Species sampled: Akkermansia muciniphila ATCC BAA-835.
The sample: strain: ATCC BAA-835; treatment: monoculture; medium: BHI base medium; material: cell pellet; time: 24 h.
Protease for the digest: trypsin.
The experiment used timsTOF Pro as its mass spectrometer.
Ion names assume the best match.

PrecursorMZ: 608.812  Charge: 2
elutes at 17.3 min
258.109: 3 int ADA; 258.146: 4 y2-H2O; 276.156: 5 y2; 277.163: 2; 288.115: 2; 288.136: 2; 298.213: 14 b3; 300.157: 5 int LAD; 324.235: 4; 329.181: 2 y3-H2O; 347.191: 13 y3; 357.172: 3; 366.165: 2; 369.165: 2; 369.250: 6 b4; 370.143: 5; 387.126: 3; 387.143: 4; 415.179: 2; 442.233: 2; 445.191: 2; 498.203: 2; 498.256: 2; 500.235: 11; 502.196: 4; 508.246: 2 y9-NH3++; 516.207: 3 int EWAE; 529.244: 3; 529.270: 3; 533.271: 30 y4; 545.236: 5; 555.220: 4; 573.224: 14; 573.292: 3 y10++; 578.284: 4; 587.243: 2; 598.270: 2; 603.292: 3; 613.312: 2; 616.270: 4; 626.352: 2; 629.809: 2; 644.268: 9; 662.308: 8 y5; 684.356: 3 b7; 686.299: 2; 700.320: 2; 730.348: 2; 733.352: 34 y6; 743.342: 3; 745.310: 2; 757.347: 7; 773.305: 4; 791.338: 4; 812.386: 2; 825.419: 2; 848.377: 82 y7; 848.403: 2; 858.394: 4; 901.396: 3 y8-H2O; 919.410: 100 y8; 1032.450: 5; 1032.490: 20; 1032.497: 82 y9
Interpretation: ALLADAEWAEK (high, 99%)
Modified residues: none | Monoisotopic mass: 1215.6136 Da | Bonds covered: 9 of 10 | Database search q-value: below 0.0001 | Protein: NADH:flavin oxidoreductase/NADH oxidase (Amuc_1951, B2UNP8) | Residues: 336-346 | Organism: Akkermansia muciniphila | Observed mass: 1215.609 Da | Residues the ladder does not order: E10-K11